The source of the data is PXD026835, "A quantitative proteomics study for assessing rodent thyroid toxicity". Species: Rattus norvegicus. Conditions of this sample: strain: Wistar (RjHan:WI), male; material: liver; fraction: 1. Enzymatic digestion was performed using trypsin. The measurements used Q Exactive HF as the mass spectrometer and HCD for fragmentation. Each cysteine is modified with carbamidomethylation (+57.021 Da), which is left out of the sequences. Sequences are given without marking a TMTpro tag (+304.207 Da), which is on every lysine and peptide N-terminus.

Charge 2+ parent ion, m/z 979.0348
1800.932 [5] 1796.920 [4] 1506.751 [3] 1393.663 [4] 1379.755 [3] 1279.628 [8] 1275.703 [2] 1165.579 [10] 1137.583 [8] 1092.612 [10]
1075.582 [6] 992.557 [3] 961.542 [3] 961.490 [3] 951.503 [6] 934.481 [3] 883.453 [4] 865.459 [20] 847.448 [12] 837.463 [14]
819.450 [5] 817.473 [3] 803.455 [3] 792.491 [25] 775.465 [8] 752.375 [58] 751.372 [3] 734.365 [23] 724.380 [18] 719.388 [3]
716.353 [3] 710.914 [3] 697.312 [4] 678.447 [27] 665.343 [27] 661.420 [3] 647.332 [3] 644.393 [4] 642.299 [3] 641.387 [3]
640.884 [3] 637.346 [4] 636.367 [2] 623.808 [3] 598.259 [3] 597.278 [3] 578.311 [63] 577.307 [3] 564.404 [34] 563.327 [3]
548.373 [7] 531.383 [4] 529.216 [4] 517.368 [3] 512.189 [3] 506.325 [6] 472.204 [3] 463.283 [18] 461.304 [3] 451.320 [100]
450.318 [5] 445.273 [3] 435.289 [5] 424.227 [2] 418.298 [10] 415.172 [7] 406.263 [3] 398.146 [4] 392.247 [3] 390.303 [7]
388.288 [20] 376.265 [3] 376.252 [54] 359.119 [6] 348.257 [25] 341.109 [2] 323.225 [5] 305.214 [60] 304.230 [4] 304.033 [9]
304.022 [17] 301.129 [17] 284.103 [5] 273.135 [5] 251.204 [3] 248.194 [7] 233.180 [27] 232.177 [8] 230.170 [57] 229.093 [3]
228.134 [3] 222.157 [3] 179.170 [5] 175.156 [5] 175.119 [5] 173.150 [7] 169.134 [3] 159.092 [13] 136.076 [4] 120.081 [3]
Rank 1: ASDSSINWNNLK
Posterior probability: 0.99
Mods: only the fixed ones | Elemental formula: C73[13C]14H139N19[15N]4O27 | Calculated monoisotopic mass: 1956.0562 Da | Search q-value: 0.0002 | Precursor neutral mass: 1956.055 Da | Order not fixed by the main ion series: N7-W8
Peak identities: 451.320 (y1), 578.311 (b3), 305.214 (cleaved tag), 752.375 (b5), 376.252 (b1), 564.404 (y2), 678.447 (y3), 665.343 (b4), 792.491 (y4), 348.257 (a1), 734.365 (b5-H2O), 865.459 (b6), 463.283 (b2), 724.380 (a5), 301.129 (internal NW), 837.463 (a6), 159.092 (Imm-W), 847.448 (b6-H2O), 1092.612 (y6), 1165.579 (b8), 775.465 (y4-NH3), 1279.628 (b9), 1137.583 (a8), 415.172 (internal NWN), 1075.582 (y6-NH3), 273.135 (internal NW-CO), 435.289 (a2), 637.346 (a4), 1393.663 (b10), 529.216 (internal NWNN), 661.420 (y3-NH3), 647.332 (b4-H2O), 961.542 (y5-NH3), 1379.755 (y9), 228.134 (internal IN), 229.093 (internal NN), 961.490 (b7-H2O), 445.273 (b2-H2O), 1506.751 (b11), 1275.703 (y8-NH3)